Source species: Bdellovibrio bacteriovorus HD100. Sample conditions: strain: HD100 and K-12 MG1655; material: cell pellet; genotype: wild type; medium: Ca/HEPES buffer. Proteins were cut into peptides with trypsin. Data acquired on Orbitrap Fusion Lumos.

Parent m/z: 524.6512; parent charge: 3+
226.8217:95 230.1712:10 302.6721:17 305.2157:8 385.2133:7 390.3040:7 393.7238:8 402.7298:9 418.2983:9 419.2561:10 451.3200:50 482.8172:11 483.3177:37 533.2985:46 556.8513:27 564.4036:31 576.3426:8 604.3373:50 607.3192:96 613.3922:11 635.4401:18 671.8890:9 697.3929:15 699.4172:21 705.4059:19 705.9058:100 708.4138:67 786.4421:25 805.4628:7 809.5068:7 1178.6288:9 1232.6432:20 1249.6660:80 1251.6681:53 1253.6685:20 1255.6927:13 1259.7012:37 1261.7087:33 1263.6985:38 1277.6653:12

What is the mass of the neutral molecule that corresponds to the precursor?
1570.932 Da, calculated as (m/z − 1.00728) × 3.

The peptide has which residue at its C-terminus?
R, that is, arginine.

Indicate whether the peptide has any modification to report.
Yes, it bears a TMTpro tag on the N-terminus and a TMTpro tag on K2.

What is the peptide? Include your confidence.
(+304.21)-IK(+304.21)DFLGDR
Chance of being right: 98%

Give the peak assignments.
305.2157 = whole tag | 390.3040 = a1+ | 418.2983 = b1+ | 483.3177 = b3++ | 556.8513 = b4++ | 607.3192 = y5+ | 613.3922 = b5++ | 699.4172 = b7++

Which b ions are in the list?
b1, b3, b4, b5 and b7.

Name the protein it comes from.
Fimbrial assembly protein (pilQ, Q6MPI6), residues 427 to 434.